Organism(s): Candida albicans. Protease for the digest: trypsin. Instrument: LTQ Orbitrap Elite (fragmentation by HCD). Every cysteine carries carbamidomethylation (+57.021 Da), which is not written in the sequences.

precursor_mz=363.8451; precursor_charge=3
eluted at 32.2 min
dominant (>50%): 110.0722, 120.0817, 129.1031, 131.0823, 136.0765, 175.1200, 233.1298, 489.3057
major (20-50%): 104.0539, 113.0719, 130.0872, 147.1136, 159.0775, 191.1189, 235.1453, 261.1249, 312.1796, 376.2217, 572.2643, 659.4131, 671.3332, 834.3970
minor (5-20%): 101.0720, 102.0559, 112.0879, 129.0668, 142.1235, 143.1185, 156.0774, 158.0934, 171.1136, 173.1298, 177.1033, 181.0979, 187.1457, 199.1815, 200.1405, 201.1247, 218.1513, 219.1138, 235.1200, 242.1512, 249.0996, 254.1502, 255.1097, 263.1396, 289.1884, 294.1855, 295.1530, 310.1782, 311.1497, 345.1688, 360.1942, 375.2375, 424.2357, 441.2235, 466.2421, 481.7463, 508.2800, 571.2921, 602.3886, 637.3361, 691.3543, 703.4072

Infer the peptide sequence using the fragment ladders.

The precursor ion (m/z 363.8451, charge 3+) has a neutral mass of 1088.513 Da.

Reading from the C-terminal end, the y series starts at water plus a proton (19.018):
y1 175.1200: +156.1022 = R
y2 312.1796: +137.0596 = H
y3 441.2235: +129.0439 = E
y4 572.2643: +131.0408 = M
y5 671.3332: +99.0689 = V
y6 834.3970: +163.0638 = Y
From the last y ion to the intact peptide (MH+): 255.12 = a gap that this step does not resolve

Result: (255.12 Da)YVMEHR, incomplete where a mass is shown.

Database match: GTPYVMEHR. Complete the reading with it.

255.12: GTP, 255.122 by calculation
The peptide's calculated mass is 1088.507 Da.

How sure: 99%
Peaks accounted for:
m/z 102.0559: imm(E)
m/z 104.0539: imm(M)
m/z 110.0722: imm(H)
m/z 112.0879: imm(R-NH3)
m/z 131.0823: a2
m/z 136.0765: imm(Y)
m/z 158.0934: y1-NH3
m/z 159.0775: b2
m/z 175.1200: y1
m/z 295.1530: y2-NH3
m/z 312.1796: y2
m/z 360.1942: int PYV
m/z 441.2235: y3
m/z 572.2643: y4
m/z 671.3332: y5
m/z 834.3970: y6